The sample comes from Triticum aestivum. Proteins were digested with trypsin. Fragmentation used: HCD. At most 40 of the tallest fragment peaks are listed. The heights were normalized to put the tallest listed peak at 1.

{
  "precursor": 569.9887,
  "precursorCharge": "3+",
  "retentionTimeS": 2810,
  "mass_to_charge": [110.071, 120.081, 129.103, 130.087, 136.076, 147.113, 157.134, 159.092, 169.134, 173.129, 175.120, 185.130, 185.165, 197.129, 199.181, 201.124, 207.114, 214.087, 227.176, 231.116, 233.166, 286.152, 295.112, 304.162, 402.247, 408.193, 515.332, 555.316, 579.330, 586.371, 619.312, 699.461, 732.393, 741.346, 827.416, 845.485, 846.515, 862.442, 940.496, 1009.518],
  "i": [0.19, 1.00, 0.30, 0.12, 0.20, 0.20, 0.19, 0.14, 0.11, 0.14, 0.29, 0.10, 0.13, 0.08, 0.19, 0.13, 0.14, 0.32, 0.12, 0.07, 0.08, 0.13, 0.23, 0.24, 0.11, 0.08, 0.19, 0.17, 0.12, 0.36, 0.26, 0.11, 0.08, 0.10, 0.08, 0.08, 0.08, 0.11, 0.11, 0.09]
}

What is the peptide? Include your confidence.
VIHTQPGEFLALVQR - confident

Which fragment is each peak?
175.120	y1
402.247	y3
515.332	y4
586.371	y5
699.461	y6
846.515	y7
579.330	b5
862.442	b8
1009.518	b9
286.152	y2-NH3
185.165	a2
157.134	LA-CO internal
185.130	LA internal
110.071	imm. H
120.081	imm. F

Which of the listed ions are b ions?
b5, b8 and b9.